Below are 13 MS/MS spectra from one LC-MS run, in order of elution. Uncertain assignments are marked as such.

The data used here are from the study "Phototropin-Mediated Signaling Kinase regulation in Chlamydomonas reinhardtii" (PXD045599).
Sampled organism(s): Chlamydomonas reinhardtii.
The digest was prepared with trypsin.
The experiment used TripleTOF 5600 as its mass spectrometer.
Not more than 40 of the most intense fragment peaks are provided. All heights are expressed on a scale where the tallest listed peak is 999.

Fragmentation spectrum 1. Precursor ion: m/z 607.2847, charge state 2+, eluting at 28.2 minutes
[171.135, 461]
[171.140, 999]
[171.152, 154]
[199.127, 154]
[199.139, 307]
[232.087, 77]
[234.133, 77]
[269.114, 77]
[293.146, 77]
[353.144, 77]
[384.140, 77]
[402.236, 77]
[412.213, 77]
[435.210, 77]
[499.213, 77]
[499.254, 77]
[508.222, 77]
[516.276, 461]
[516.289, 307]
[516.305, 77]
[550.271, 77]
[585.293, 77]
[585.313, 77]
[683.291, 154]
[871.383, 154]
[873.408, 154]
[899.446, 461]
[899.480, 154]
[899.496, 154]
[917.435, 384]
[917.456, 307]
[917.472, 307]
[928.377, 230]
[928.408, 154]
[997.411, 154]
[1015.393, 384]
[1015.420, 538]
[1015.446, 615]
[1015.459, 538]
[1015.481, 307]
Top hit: VVSGSTS[Phospho]PNASK (confidence 60%); else VVSGS[Phospho]TSPNASK (confidence 20%); else VVSGST[Phospho]SPNASK (confidence 10%)
Labelled peaks for the leading candidate: 1015.420 = y10, 516.276 = y5, 917.435 = y10-H3PO4, 928.377 = y9, 171.152 = a2, 997.411 = y10-H2O, 412.213 = b5-H2O, 499.213 = y10-H2O^2, 499.254 = y5-NH3, 585.293 = y6-H3PO4

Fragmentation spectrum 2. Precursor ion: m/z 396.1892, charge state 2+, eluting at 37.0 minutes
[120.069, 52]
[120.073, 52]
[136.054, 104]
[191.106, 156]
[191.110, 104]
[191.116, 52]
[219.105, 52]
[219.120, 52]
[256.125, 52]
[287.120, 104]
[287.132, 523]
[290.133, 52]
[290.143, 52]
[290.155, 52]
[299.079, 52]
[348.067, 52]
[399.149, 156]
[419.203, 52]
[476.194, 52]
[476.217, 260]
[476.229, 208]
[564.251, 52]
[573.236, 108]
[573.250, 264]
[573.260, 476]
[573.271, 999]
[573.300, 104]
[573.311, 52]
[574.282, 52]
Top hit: FAPGEDR (confidence 85%)
Monoisotopic mass: 790.3610 Da
Precursor mass error: +3.6 ppm
Labelled peaks: 287.132 = y5^2, 573.260 = y5, 476.217 = y4, 399.149 = int. PGED, 191.116 = a2, 290.143 = y2

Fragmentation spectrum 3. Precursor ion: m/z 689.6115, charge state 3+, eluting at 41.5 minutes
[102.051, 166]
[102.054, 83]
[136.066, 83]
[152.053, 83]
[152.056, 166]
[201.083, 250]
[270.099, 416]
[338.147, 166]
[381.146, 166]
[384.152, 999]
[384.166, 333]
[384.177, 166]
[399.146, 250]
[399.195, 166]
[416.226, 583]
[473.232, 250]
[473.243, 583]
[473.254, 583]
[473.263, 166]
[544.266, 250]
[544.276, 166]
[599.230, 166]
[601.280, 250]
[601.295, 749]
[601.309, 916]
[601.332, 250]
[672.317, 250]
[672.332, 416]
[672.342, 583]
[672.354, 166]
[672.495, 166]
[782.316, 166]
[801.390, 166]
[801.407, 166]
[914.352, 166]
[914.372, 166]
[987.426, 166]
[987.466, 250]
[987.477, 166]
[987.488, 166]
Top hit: GGS[Phospho]AEPDGEAEGEEAGAGPGSR (confidence 90%)
Monoisotopic mass: 2065.7862 Da
Precursor mass error: +12.8 ppm
Labelled peaks: 384.152 = b5-H3PO4, 601.309 = y7, 416.226 = y4, 473.243 = y5, 672.342 = y8, 987.466 = y11, 399.195 = y4-NH3, 544.276 = y6, 599.230 = int. PDGEAE, 801.390 = y9, 102.054 = imm E

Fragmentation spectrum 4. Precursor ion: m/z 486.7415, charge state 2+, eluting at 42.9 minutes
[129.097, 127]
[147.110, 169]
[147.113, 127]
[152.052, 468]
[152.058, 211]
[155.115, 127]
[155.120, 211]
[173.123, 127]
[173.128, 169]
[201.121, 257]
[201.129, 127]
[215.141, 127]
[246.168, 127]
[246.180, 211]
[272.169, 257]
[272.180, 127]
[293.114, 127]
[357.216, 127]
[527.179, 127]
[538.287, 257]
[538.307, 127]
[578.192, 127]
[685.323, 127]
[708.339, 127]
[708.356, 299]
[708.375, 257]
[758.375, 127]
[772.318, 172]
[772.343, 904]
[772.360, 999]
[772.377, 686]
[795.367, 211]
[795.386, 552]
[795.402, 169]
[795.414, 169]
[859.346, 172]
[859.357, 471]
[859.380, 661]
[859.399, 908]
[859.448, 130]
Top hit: LSSM[Oxidation]YEVK (confidence 99%)
Monoisotopic mass: 971.4634 Da
Precursor mass error: +5.2 ppm
Labelled peaks: 772.360 = y6, 859.380 = y7, 795.386 = y7-CH4SO, 708.356 = y6-CH4SO, 201.121 = b2, 538.287 = y4, 246.180 = y2, 173.128 = a2, 147.113 = y1, 357.216 = y3-H2O, 527.179 = int. SM[Oxidation]YE, 685.323 = y5

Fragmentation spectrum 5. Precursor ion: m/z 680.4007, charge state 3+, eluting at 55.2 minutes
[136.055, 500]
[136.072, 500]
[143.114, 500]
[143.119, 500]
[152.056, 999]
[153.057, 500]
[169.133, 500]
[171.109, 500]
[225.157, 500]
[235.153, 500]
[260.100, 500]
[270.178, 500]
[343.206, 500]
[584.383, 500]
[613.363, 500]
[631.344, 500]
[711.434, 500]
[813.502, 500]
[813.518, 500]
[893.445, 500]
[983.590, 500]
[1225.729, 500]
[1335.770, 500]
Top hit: GIVYGKPVNQGITQLKPAR (confidence 90%)
Monoisotopic mass: 2038.1687 Da
Precursor mass error: +5.6 ppm
Labelled peaks: 136.072 = imm Y, 143.119 = a2, 171.109 = b2, 270.178 = b3, 343.206 = y3, 584.383 = y5, 813.502 = y7, 983.590 = y9

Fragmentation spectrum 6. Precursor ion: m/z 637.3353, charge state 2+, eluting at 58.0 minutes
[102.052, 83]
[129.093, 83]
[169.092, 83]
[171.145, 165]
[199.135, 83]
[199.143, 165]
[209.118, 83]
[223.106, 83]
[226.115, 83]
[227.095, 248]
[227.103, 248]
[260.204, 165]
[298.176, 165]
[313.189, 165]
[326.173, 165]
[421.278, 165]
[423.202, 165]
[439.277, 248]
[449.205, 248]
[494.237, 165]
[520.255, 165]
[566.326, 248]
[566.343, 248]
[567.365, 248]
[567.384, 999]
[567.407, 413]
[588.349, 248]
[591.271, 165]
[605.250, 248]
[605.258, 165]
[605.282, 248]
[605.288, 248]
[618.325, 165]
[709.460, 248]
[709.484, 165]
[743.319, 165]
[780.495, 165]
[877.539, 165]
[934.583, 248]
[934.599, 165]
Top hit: T[Phospho]SAGPAAAPPIIK (confidence 50%); else TS[Phospho]AGPAAAPPIIK (confidence 40%)
Labelled peaks for the leading candidate: 567.384 = y5, 439.277 = y9^2, 709.460 = y7, 421.278 = int. PPII, 780.495 = y8, 877.539 = y9

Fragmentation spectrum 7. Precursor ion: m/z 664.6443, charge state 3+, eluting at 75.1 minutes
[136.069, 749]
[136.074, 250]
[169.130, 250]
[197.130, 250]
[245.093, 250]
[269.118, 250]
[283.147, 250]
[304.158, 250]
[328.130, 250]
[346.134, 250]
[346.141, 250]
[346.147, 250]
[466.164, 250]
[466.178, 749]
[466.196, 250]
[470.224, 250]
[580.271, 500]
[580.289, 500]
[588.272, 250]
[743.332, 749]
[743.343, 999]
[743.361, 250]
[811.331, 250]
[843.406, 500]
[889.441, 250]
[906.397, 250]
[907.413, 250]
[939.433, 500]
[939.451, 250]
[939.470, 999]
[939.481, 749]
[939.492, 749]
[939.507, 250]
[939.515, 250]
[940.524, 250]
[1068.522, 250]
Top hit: NFGM[Oxidation]PM[Oxidation]TIEPVYFEER (confidence 90%)
Monoisotopic mass: 1990.8805 Da
Precursor mass error: +15.3 ppm
Labelled peaks: 466.178 = b4, 743.332 = y5, 580.271 = y4, 939.433 = y15^2, 136.074 = imm Y, 245.093 = b2-NH3, 304.158 = y2, 328.130 = int. PM[Oxidation]T-H2O, 346.141 = int. PM[Oxidation]T, 470.224 = y7^2, 906.397 = b8-H2O, 939.451 = y7

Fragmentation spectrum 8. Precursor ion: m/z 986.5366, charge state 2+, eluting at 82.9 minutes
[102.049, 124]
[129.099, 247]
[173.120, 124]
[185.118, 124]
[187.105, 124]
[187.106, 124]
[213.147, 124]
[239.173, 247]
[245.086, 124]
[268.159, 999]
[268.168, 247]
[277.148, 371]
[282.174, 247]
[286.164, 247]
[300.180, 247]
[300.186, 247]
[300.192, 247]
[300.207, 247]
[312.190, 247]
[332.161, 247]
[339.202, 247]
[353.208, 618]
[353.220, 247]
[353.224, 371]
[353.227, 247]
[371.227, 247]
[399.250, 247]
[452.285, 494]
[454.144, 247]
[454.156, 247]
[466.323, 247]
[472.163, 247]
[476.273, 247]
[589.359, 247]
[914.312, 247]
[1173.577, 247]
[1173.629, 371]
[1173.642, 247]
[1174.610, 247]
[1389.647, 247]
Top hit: VSVLAITDPGDSDIIKTVE (confidence 90%)
Monoisotopic mass: 1971.0412 Da
Precursor mass error: +8.8 ppm
Labelled peaks: 452.285 = b5-H2O, 268.168 = b3-H2O, 399.250 = b4, 476.273 = y4, 589.359 = y5, 1173.577 = y11, 1389.647 = y13, 187.106 = b2

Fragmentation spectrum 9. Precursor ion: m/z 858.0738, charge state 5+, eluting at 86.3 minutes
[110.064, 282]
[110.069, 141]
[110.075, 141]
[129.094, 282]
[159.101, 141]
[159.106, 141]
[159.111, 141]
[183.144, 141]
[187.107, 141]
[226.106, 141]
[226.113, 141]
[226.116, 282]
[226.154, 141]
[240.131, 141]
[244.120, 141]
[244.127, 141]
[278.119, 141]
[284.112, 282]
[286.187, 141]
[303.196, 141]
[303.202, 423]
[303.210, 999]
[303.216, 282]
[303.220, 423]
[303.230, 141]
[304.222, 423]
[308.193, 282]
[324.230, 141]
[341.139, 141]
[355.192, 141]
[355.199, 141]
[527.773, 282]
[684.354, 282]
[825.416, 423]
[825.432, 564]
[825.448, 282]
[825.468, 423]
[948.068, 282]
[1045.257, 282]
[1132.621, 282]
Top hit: SVDKPIYNHVSGLIDAPEKIESPPILVIEGLHPFYDKR (confidence 60%)
Labelled peaks: 825.432 = y6, 303.216 = y2, 527.773 = b9^2, 159.111 = a2, 187.107 = b2, 286.187 = y2-NH3

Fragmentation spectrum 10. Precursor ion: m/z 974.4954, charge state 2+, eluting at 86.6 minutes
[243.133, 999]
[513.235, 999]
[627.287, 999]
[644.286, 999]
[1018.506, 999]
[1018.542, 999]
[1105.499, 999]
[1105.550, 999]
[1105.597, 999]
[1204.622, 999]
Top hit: VLEGMDVVSALENTTVDR (confidence 60%)
Labelled peaks: 243.133 = int. LE, 627.287 = b6-H2O, 1018.506 = y9, 1105.550 = y10, 1204.622 = y11

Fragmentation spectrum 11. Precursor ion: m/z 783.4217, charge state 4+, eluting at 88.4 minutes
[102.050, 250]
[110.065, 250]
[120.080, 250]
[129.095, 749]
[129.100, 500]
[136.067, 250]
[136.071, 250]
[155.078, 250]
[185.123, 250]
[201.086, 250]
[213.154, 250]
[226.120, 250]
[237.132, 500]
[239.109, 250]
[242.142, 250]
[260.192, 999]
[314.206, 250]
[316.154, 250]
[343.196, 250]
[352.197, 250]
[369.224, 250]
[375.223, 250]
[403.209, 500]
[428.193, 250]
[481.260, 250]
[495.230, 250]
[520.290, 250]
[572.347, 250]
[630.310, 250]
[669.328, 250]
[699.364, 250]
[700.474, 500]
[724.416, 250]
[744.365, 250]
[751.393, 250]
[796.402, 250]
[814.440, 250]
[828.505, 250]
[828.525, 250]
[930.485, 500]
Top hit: AETDQLTHVYTLVIKPDNTYQVLIDLK (confidence 60%)
Labelled peaks: 700.474 = y6, 201.086 = b2, 375.223 = y3, 630.310 = b11^2, 828.525 = y7

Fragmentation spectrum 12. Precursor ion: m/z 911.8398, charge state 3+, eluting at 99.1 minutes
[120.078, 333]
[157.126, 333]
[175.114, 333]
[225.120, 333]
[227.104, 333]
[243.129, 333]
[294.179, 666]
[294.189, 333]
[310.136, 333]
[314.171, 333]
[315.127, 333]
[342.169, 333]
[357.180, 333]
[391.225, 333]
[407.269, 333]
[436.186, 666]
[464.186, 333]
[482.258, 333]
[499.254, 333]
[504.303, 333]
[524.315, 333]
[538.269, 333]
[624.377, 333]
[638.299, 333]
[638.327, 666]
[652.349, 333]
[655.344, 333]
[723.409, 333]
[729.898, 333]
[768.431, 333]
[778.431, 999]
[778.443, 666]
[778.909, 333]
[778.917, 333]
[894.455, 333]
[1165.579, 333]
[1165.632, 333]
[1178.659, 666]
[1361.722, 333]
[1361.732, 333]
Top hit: ALENAGVLPELAPPPVLSALETQEFK (confidence 90%)
Monoisotopic mass: 2732.4636 Da
Precursor mass error: +12.4 ppm
Labelled peaks: 778.431 = y14^2, 294.179 = y2, 1178.659 = b12, 314.171 = b3, 357.180 = int. LEN, 407.269 = int. PPVL, 499.254 = b5, 538.269 = b6-H2O, 655.344 = b7, 729.898 = y13^2, 768.431 = b8, 894.455 = y7, 1165.632 = y10, 1361.732 = y12

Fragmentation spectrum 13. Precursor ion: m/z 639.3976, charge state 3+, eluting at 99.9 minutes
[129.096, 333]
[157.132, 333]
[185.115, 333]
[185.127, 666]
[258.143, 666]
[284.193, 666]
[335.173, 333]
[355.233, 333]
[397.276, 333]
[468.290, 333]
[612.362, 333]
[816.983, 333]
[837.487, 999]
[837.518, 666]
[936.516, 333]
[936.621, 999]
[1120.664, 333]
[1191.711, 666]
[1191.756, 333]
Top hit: ALVALSGIAAIVTYGLKGAK (confidence 90%)
Monoisotopic mass: 1915.1506 Da
Precursor mass error: +10.6 ppm
Labelled peaks: 837.487 = y8, 185.127 = b2, 258.143 = y3-NH3, 284.193 = b3, 1191.711 = y12, 157.132 = a2, 355.233 = b4, 397.276 = int. LVAL, 612.362 = b7, 816.983 = y17^2, 1120.664 = y11